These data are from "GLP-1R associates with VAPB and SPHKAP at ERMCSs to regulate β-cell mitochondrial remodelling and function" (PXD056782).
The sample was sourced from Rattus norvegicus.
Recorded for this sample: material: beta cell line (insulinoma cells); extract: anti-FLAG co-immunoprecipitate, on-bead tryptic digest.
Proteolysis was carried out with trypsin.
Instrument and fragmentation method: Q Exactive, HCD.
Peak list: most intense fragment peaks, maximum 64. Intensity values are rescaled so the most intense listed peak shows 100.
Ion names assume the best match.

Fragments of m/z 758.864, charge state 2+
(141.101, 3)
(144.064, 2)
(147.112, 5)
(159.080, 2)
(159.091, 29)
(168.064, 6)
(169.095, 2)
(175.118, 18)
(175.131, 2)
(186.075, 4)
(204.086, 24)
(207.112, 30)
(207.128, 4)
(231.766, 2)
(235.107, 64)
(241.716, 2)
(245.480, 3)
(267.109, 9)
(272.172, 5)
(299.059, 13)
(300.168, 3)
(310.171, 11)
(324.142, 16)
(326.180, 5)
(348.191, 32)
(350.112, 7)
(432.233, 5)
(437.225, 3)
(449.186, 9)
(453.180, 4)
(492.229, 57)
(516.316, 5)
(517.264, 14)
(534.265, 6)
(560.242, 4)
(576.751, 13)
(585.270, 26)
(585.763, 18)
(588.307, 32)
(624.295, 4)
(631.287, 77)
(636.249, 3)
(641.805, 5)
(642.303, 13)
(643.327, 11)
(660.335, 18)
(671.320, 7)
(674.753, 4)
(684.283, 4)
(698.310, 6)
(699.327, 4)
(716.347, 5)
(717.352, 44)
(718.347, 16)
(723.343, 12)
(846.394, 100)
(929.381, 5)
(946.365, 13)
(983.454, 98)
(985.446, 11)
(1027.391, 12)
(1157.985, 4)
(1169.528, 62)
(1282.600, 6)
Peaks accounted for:
- 846.394: y8
- 983.454: y9
- 235.107: b2
- 1169.528: y10
- 492.229: y9++
- 717.352: y7
- 348.191: b3
- 588.307: y6
- 207.112: a2
- 159.091: immonium W
- 585.270: y10++
- 175.118: y1
- 324.142: internal-WH
- 517.264: y5
- 576.751: y10-NH3++
- 723.343: y12++
- 267.109: internal-HE
- 671.320: b5
- 1282.600: y11
- 534.265: b4
- 641.805: y11++
- 326.180: y3-NH3
- 272.172: internal-LW-CO
- 437.225: internal-LWH
- 141.101: internal-PA-CO
- 300.168: internal-LW
- 169.095: internal-PA
Proposed peptide: AYLWHEEASSPAR, probability 0.99
Formula: C68H97N19O21 | Calculated mass: 1515.7106 Da | Share of listed intensity explained: 67% | Bond coverage: 9 of 12 | Species: Rattus norvegicus | Observed mass: 1515.713 Da | Order not fixed by the main ion series: S9-A12